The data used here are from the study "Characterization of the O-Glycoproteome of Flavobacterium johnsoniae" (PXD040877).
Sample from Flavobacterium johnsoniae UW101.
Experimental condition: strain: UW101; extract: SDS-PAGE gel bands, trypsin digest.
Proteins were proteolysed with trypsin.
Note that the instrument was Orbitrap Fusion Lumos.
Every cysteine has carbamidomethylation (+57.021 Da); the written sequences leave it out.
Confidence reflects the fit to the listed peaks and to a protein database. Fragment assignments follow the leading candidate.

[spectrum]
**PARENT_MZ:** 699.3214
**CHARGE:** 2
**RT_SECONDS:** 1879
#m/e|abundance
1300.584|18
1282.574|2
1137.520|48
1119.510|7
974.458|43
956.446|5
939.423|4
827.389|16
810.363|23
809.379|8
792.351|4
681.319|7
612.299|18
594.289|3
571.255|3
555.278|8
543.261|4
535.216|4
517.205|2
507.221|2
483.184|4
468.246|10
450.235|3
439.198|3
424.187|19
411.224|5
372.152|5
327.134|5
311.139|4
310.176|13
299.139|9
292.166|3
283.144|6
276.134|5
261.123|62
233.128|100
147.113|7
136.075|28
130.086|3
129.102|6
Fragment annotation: y1 +K (147.113), y2 +Y (310.176), y3 +T (411.224), y4 +G (468.246), y5 +S (555.278), y6 +G (612.299), y8 +QS (827.389), y9 +F (974.458), y10 +Y (1137.520), y11 +Y (1300.584), b2 +PY (261.123), b3 +Y (424.187), b4 +F (571.255), y1-H2O (129.102), y1-NH3 (130.086), y2-H2O (292.166), y4-H2O (450.235), y6-H2O (594.289), y7-H2O (681.319), y8-H2O (809.379), y8-NH3 (810.363), y9-H2O (956.446), y10-H2O (1119.510), y11-H2O (1282.574), a2 (233.128), a4 (543.261), internal FQ (276.134), internal YF-CO (283.144), internal YY-CO (299.139), internal YF (311.139), internal YY (327.134), internal YFQ (439.198), Y immonium (136.075)
Top hit: PYYFQSGSGTYK, 99%
PTMs: none
Chemical formula: C66H88N14O20
Calculated mass: 1396.6299 Da
Error: -1.2 ppm
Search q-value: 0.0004
Protein: Two component regulator three Y domain protein (Fjoh_0602, A5FMD2)
Species: Flavobacterium johnsoniae
Neutral mass: 1396.628 Da
Cleavage: one end was not made by the enzyme
Order taken from the database: Q5-S6